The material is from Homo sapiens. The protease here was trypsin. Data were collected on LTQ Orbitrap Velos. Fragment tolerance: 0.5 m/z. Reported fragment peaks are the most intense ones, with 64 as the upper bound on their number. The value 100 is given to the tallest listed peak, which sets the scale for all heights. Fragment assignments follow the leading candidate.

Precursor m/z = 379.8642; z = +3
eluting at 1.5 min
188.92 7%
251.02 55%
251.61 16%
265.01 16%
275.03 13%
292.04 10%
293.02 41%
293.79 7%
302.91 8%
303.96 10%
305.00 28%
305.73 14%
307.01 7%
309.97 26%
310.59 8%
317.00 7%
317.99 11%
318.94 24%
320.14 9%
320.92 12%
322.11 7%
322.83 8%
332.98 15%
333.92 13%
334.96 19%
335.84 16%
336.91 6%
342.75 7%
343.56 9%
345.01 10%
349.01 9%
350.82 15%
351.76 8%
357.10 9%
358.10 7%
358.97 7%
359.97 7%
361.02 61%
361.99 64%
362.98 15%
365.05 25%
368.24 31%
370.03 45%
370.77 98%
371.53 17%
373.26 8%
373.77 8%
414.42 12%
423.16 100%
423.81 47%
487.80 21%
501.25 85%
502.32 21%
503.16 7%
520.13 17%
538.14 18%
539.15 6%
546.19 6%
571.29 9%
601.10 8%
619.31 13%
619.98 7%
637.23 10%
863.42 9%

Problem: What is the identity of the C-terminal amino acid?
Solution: Lysine [K].

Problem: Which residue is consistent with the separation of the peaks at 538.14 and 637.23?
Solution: Peak-to-peak difference 99.09; matches valine (V), residue mass 99.07.

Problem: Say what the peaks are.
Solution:
- 423.16: y8^2
- 501.25: y4
- 251.02: y4^2
- 293.02: b2
- 502.32: y4+i
- 538.14: b5
- 265.01: a2
- 275.03: y2 or b2-H2O
- 637.23: b6
- 863.42: b8
- 539.15: b5+i

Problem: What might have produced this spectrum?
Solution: YEGSTVPEKK
Est. probability: 0.99

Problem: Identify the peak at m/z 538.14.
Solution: The ion b5 gives the peak at m/z 538.14; it corresponds to the first 5 residues (YEGST), charge 1+.

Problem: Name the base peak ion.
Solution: Peak m/z 423.16 -> y8^2: the last 8 residues (GSTVPEKK), charge 2+.

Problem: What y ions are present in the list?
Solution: y4 and y8.

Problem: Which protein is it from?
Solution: Haptoglobin (HP, P00738), residues 313 to 322.